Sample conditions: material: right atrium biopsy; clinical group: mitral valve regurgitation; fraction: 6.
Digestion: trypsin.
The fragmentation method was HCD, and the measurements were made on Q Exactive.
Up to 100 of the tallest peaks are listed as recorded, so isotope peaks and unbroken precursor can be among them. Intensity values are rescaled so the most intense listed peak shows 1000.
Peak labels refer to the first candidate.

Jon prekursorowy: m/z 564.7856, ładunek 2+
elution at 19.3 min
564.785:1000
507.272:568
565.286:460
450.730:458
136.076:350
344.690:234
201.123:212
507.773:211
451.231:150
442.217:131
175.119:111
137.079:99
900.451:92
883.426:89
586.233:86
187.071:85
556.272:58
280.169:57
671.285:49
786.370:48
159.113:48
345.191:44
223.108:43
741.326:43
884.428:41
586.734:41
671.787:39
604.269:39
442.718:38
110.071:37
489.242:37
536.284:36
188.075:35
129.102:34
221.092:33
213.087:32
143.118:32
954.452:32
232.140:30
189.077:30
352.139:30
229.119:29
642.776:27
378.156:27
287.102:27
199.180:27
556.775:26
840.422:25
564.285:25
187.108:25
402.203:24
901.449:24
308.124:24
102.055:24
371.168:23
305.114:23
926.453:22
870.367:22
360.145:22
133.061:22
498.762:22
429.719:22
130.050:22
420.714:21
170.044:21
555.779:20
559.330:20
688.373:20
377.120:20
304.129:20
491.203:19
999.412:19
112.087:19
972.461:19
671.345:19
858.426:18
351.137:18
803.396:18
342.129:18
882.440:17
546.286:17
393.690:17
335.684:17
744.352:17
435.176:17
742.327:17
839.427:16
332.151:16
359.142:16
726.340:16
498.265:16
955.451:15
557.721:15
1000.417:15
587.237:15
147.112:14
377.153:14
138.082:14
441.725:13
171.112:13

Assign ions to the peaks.
102.055 is imm(E), 112.087 is imm(R-NH3), 175.119 is y1, 201.123 is a2, 213.087 is internal PD, 229.119 is b2, 280.169 is y4++, 335.684 is y5-H2O++, 342.129 is internal PDE, 344.690 is y5++, 345.191 is y5++ isotope, 393.690 is y6-NH3++, 402.203 is y6++, 441.725 is y7-H2O++, 442.217 is y7-NH3++, 442.718 is y7-NH3++ isotope, 450.730 is y7++, 451.231 is y7++ isotope, 498.265 is y8-H2O++, 498.762 is y8-NH3++, 507.272 is y8++, 507.773 is y8++ isotope, 555.779 is precursor-H2O++, 556.272 is precursor-NH3++, 556.775 is precursor-NH3++ isotope, 559.330 is y4, 564.785 is precursor++, 565.286 is precursor++ isotope, 671.345 is y5-NH3, 688.373 is y5, 726.340 is internal PDEVRE, 786.370 is y6-NH3, 803.396 is y6, 882.440 is y7-H2O, 883.426 is y7-NH3, 884.428 is y7-NH3 isotope, 900.451 is y7, 901.449 is y7 isotope, 926.453 is a8, 954.452 is b8, 955.451 is b8 isotope

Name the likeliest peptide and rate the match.
- DLPDEVRER, probability 0.99
Probably co-isolated: VSYGIGDEEHDQEGR/3 at m/z 564.25, with 187.108 is b2, 232.140 is y2, 489.242 is y4, 604.269 is y5, 741.326 is y6, 870.367 is y7, 999.412 is y8